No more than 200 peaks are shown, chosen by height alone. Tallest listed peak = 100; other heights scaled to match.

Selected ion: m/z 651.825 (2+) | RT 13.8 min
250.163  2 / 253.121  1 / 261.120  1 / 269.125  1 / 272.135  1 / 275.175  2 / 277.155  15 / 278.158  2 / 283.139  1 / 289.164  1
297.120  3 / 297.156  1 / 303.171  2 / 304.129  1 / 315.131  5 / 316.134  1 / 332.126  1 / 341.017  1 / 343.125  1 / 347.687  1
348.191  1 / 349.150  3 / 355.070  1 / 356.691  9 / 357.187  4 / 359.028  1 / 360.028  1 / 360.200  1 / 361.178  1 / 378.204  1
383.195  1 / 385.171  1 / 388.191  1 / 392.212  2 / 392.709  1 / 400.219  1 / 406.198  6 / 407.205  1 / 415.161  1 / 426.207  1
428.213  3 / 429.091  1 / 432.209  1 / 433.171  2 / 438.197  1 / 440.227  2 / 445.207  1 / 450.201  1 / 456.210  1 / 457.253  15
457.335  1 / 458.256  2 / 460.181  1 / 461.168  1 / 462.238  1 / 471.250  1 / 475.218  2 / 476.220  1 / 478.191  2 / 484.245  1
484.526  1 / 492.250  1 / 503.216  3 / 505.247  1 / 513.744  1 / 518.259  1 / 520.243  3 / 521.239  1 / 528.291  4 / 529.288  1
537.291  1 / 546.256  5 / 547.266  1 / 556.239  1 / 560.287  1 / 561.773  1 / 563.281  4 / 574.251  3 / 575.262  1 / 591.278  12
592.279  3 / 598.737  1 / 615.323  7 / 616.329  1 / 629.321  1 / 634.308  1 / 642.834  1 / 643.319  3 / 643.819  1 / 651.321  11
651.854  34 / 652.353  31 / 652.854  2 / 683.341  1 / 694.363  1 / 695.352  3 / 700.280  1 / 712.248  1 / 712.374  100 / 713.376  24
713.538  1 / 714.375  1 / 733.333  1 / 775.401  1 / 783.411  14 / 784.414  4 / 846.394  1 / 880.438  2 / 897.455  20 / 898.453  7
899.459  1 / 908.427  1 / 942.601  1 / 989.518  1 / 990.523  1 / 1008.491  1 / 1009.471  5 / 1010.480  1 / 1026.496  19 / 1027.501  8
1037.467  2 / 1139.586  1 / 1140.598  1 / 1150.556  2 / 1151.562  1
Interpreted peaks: 289.164 y2 +NR, 360.200 y3 +A, 457.253 y4 +P, 528.291 y5 +A, 615.323 y6 +S, 712.374 y7 +P, 356.691 y7²⁺, 783.411 y8 +A, 392.212 y8²⁺, 897.455 y9 +N, 1026.496 y10 +E, 1139.586 y11 +L, 277.155 b2 +YL, 406.198 b3 +E, 520.243 b4 +N, 591.278 b5 +A, 846.394 b8 +PSA, 272.135 y2-NH3, 440.227 y4-NH3, 694.363 y7-H2O, 695.352 y7-NH3, 347.687 y7-H2O²⁺, 1008.491 y10-H2O, 1009.471 y10-NH3, 388.191 b3-H2O, 503.216 b4-NH3, 574.251 b5-NH3, 378.204 a3, 563.281 a5, 643.319 p-NH3²⁺, 283.139 NAP internal, 297.120 ENA-H2O internal, 315.131 ENA internal, 428.213 LENA internal, 278.158 b2 isotope, 316.134 ENA internal isotope, 407.205 b3 isotope, 458.256 y4 isotope, 592.279 b5 isotope, 616.329 y6 isotope, 643.819 p-NH3²⁺ isotope, 713.376 y7 isotope, 714.375 y7 2nd isotope, 784.414 y8 isotope, 898.453 y9 isotope, 899.459 y9 2nd isotope, 1010.480 y10-NH3 isotope, 1027.501 y10 isotope, 1140.598 y11 isotope
First choice: YLENAPSAPANR (99%)
Mods: none
Calculated mass: 1301.6364 Da
Explained intensity: 69%
Protein match: Lipoprotein (MXAN_7039, Q1CWS1)
Taxon: Myxococcus xanthus
Order not fixed by the main ion series: N11-R12

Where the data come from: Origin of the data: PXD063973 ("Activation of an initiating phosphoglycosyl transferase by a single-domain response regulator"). The sample originates from Myxococcus xanthus DK 1622. Recorded for this sample: strain: DK1622 background; material: cells. Enzymatic digestion was performed using trypsin. The instrument in this experiment was Orbitrap Exploris 480; ions were fragmented by HCD.